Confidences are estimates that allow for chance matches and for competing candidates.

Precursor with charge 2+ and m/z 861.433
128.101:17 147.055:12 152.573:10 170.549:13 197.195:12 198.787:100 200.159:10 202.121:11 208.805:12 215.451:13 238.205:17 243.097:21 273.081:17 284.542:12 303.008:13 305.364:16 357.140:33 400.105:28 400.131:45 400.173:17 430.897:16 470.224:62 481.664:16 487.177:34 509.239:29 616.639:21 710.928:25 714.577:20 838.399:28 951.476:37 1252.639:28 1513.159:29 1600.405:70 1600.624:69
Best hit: (+42.01)-AENLSTILSEITTC(+57.02)K
Match probability: 0.90
Alternative assignments: none
Modifications: acetylation on the N-terminus and carbamidomethylation on C14
Elemental formula: C72H124N18O28S
Bond coverage: 6 of 14
Protein match: COP9 signalosome complex subunit 4 (G4LX41)
Species: Schistosoma mansoni
Residues whose order the peaks leave open: A1-E2, S5-I7, S9-I11, T12-K15
Ion assignments:
470.224 → b4
951.476 → y8
357.140 → b3
509.239 → y4
1252.639 → y11
838.399 → y7
243.097 → b2

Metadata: The sample is from Schistosoma mansoni. Sample details: material: esophageal fragment of adult worm; time: adult, 45 days after mouse infection. The proteins underwent trypsin digestion. Acquisition instrument: Q Exactive HF.